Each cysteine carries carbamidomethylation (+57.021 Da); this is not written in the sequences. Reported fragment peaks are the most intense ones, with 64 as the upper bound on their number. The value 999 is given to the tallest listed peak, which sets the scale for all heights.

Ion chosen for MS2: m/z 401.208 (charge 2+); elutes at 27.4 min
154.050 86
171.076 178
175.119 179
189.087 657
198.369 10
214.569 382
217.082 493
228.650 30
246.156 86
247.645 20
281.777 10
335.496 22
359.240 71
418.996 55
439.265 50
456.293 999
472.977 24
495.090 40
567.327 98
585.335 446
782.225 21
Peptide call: SEEPLAR
ID confidence: 0.99
Share of listed intensity explained: 79%
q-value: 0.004
From protein: Myeloperoxidase (MPO, P05164)
Protein positions: 345-351
Organism: Homo sapiens
Measured neutral mass: 800.401 Da
Termini: one end was not made by the enzyme
Peak identities: y1 175.12, y2 246.16, y3 359.24, y4 456.29, y4++ 228.65, y5 585.34, b2 217.08, y4-NH3 439.27, y5-H2O 567.33, a2 189.09

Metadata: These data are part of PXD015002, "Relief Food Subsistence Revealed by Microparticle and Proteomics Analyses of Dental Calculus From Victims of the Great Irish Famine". Material from Homo sapiens was analysed. Experimental condition: material: dental calculus (archaeological). Peptides were generated by digestion with trypsin. Spectra were acquired on Q Exactive.